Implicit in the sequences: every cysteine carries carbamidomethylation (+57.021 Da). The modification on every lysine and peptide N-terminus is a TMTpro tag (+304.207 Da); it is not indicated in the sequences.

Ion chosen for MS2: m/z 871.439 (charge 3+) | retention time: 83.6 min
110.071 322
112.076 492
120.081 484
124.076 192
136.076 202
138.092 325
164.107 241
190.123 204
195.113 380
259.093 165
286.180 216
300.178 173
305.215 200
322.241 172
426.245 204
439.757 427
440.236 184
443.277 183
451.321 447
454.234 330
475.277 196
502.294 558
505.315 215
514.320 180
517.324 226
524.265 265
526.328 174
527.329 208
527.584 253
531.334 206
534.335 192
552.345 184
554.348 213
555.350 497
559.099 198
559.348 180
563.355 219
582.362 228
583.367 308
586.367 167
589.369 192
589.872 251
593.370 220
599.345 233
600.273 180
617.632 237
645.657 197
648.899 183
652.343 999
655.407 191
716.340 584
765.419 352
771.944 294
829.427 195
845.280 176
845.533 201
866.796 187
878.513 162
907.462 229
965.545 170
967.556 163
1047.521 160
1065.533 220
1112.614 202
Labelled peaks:
imm. F	120.08
intact tag	305.22
y4-CH4SO	426.25
b3-H3PO4	502.29
b4-H3PO4	599.35
b3	600.27
y6-CH4SO	652.34
y6	716.34
y7	829.43
y8-CH4SO	878.51
b6	907.46
y9-CH4SO	965.55
b8-H3PO4	967.56
b8-H2O	1047.52
b8	1065.53
y10-CH4SO	1112.61
Top hit: GAS[+79.9663]PPISAIEEFSIIPEAPM[+15.9949]R, 0.90
Formula: C107[13C]7H184N25[15N]2O38PS
Calculated monoisotopic mass: 2611.2929 Da
Share of listed intensity explained: 30%
Precursor neutral mass: 2611.295 Da
Order not fixed by the main ion series: G1-S3, P4-I6, S7-A8, I9-I14, P16-R21

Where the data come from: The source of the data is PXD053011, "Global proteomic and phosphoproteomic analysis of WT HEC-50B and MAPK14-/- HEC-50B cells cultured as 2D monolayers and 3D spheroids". The analysed material came from Homo sapiens. Sample conditions: strain: HEC-50B; material: cells; time: 12 days culture; extract: phosphopeptides (Fe-NTA enrichment); mixed conditions: wild type and MAPK14 knockout, 2D monolayer and 3D spheroid; fraction: 3. Enzyme: trypsin. Mass spectrometer Orbitrap Exploris 480, fragmentation HCD.